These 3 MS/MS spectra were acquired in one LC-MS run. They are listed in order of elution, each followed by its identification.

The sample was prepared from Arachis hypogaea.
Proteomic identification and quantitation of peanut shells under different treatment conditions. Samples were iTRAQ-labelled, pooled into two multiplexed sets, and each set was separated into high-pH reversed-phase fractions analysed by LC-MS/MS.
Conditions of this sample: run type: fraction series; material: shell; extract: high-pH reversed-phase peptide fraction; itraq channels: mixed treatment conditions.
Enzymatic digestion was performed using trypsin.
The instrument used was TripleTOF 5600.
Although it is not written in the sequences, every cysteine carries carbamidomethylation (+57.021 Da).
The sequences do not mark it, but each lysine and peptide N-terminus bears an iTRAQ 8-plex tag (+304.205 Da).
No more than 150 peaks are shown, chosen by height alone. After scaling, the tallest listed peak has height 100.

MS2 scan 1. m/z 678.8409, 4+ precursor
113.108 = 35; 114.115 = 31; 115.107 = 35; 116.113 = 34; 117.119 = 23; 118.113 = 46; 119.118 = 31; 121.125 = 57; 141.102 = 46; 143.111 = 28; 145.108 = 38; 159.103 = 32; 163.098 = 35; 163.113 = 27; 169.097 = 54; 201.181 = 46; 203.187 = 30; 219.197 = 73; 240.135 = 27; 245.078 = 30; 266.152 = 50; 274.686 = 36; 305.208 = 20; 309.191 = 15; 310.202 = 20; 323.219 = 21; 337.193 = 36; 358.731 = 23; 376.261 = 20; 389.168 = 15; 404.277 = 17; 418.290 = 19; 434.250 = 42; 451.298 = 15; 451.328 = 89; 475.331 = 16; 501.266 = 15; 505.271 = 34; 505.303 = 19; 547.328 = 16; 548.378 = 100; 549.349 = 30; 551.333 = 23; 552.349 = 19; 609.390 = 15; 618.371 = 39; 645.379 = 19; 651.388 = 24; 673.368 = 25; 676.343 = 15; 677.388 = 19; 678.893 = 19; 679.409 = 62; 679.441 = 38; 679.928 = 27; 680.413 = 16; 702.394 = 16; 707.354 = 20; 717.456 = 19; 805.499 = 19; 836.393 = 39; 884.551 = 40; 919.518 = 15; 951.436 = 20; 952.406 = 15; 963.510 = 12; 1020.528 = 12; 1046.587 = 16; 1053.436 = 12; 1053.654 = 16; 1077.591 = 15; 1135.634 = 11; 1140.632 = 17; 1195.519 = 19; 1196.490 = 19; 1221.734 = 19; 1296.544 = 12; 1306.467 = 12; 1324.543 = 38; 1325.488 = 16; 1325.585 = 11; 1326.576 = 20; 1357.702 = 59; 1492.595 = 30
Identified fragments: y2 at 548.378, y2(2+) at 274.686, y3(2+) at 310.202, y4(2+) at 358.731, y6 at 884.551, b1 at 434.250, b3 at 707.354, b4 at 836.393, b5 at 951.436, b7 at 1195.519, b8 at 1324.543, a8 at 1296.544, internal-PAPAPA at 505.271, whole tag at 305.208, reporter ion at 113.108, reporter ion at 114.115, reporter ion at 115.107, reporter ion at 116.113, reporter ion at 117.119, reporter ion at 118.113, reporter ion at 119.118
Hits: {"ESWEDEDEPAPAPAPAPAPK": 0.99}
Modified residues: only the fixed ones
Intensity explained: 30%
Bond coverage: 10 of 19

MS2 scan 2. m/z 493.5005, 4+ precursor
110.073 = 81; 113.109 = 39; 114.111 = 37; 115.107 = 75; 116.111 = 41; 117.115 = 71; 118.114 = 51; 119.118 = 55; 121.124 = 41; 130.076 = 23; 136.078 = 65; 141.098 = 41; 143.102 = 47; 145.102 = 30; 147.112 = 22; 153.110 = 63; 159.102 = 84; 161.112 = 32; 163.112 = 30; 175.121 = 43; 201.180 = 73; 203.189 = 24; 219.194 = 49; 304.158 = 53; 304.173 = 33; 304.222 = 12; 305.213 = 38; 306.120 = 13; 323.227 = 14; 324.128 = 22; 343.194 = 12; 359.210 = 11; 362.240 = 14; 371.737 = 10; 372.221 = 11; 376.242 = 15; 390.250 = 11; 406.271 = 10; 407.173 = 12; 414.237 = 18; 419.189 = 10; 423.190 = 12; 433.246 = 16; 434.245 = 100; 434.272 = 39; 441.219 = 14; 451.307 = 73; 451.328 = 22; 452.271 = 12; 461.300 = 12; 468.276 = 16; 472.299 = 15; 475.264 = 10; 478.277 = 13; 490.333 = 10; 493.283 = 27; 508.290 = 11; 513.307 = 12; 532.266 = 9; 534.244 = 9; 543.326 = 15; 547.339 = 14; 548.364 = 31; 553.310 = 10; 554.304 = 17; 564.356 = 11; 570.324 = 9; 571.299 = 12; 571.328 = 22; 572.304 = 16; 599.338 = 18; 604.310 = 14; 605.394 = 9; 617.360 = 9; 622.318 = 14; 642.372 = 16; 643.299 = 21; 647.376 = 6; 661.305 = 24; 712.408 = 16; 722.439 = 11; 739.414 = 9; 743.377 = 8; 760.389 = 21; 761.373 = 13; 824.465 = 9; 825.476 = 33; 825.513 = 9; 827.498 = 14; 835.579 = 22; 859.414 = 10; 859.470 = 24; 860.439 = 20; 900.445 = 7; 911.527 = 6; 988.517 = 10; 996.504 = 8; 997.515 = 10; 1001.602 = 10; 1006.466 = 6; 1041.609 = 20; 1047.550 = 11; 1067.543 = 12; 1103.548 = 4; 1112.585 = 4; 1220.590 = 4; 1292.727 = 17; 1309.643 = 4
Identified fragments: y1 at 175.121, y2 at 304.158, y3 at 419.189, y4 at 532.266, y5 at 661.305, y6 at 760.389, y8 at 996.504, y9 at 1067.543, b2 at 547.339, b7 at 1112.585, y5-H2O at 643.299, imm(H) at 110.073, whole tag at 305.213, reporter ion at 113.109, reporter ion at 114.111, reporter ion at 115.107, reporter ion at 116.111, reporter ion at 117.115, reporter ion at 118.114, reporter ion at 119.118, y8 M+1 at 997.515
Hits: {"ELNQDAHVVELDER": 0.90}
Modified residues: only the fixed ones
Intensity explained: 29%
Bond coverage: 10 of 13

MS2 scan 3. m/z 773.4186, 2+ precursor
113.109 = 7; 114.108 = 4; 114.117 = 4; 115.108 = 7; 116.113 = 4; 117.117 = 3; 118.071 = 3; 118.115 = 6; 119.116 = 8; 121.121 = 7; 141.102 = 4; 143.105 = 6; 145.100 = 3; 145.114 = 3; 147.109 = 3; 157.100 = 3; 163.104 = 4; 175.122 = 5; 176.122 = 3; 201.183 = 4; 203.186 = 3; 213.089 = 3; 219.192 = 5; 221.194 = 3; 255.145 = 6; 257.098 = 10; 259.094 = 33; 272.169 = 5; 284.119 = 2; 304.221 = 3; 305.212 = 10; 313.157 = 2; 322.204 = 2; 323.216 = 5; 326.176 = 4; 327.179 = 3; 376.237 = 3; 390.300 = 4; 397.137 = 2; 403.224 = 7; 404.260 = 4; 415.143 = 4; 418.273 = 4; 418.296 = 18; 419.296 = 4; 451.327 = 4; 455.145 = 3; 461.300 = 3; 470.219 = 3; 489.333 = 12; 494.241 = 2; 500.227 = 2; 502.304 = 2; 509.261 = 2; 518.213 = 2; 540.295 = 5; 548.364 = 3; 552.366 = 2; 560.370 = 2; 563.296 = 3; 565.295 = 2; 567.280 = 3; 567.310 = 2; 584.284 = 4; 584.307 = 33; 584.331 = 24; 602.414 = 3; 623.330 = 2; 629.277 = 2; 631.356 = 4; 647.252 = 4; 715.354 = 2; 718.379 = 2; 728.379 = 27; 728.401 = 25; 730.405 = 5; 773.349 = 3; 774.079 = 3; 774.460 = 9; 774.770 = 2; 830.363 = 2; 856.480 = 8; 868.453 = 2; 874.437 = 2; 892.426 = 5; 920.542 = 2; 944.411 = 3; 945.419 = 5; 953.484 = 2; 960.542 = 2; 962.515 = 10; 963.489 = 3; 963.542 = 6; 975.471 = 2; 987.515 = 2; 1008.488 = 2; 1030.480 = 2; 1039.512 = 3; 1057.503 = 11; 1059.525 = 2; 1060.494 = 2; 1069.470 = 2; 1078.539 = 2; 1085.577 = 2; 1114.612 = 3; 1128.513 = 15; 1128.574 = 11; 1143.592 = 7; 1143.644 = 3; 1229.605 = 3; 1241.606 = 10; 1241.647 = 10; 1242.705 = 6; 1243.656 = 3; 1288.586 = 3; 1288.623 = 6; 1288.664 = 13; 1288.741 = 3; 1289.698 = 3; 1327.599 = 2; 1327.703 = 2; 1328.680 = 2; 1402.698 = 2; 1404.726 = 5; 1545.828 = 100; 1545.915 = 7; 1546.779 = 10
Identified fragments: y1 at 175.122, y2 at 272.169, y5 at 584.307, y7 at 830.363, y8 at 944.411, y9 at 1057.503, b1 at 418.296, b2 at 489.333, b3 at 602.414, b6 at 962.515, y2-NH3 at 255.145, y5-NH3 at 567.280, y9-H2O at 1039.512, a1 at 390.300, precursor at 1545.828, whole tag at 305.212, reporter ion at 113.109, reporter ion at 114.108, reporter ion at 114.117, reporter ion at 115.108, reporter ion at 116.113, reporter ion at 117.117, reporter ion at 118.115, reporter ion at 119.116, reporter ion at 121.121, b1 M+1 at 419.296
Hits: {"IAINMDPNTPR": 0.95}
Modified residues: only the fixed ones
Intensity explained: 37%
Bond coverage: 7 of 10